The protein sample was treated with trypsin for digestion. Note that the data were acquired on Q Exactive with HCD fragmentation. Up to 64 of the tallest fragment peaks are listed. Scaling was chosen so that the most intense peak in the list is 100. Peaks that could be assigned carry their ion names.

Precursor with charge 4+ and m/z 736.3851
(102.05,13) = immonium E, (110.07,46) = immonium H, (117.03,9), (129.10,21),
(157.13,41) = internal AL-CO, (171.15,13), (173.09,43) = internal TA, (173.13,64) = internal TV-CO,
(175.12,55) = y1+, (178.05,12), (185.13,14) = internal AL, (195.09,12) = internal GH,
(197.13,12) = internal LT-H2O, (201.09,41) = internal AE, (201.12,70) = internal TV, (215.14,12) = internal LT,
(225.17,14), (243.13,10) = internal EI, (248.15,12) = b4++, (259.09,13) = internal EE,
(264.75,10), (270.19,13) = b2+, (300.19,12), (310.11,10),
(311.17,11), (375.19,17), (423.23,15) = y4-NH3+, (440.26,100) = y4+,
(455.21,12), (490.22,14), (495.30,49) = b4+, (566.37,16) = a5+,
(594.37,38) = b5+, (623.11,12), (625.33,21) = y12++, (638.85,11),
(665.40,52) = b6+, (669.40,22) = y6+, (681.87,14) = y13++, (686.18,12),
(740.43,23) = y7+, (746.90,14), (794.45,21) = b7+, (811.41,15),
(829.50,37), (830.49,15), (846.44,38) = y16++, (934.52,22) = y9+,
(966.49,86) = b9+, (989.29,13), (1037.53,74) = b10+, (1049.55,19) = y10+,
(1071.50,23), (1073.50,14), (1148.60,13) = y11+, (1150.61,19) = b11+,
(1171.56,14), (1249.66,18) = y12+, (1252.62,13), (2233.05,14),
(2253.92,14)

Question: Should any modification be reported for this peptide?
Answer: No, nothing to report.

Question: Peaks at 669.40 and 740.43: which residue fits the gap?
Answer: The peaks are 71.03 apart, matching alanine (A) with residue mass 71.04.

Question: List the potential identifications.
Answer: RLPQVAEGDALTAEEITVDGHATKPPAR (99%)